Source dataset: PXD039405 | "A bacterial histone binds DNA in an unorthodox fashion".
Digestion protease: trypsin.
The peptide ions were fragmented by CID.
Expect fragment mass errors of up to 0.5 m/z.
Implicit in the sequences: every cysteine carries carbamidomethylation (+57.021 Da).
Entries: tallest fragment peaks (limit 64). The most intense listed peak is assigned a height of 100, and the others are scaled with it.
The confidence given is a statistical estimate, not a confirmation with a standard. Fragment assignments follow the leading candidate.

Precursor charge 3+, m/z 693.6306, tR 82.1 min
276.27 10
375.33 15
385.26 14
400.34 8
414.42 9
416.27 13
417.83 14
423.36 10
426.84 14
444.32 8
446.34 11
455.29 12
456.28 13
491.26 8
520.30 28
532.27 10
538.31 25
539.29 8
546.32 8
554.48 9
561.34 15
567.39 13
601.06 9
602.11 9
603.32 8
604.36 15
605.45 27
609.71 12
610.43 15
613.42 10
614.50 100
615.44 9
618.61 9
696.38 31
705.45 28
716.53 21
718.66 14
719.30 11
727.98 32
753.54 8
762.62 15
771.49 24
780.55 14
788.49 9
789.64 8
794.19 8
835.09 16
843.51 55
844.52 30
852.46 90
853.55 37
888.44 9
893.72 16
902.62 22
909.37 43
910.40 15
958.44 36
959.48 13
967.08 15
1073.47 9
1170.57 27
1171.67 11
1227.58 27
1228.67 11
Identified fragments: 375.33 [y3] | 538.31 [y4] | 696.38 [y6] | 843.51 [y7] | 958.44 [y8] | 1073.47 [y9] | 1170.57 [y10] | 1227.58 [y11] | 614.50 [y11^2+] | 716.53 [y13^2+] | 780.55 [y14^2+] | 888.44 [y16^2+] | 520.30 [b4] | 705.45 [b6] | 852.46 [b7] | 426.84 [b7^2+] | 909.37 [b8] | 455.29 [b8^2+] | 561.34 [b10^2+] | 727.98 [b13^2+] | 902.62 [b16^2+] | 967.08 [b17^2+] | 276.27 [y2 or a2] | 771.49 [b14^2+ or y14-H2O^2+] | 539.29 [y4 M+1] | 844.52 [y7 M+1] | 853.55 [b7 M+1] | 910.40 [b8 M+1] | 959.48 [y8 M+1] | 1171.67 [y10 M+1] | 1228.67 [y11 M+1]
Best hit: RM[Oxidation]SEQGM[Oxidation]GPDDFASYVEK
Conf.: 0.99
Mods: oxidation on M2 and oxidation on M7 | Precursor mass error: -1.0 ppm | Explained intensity: 69% | Bonds covered: 15 of 17 | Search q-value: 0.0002 | Protein match: Trigger factor (tig, Q6MH01) | Location: 322-339 | Species: Bdellovibrio bacteriovorus | Order taken from the database: R1-M2, S3-E4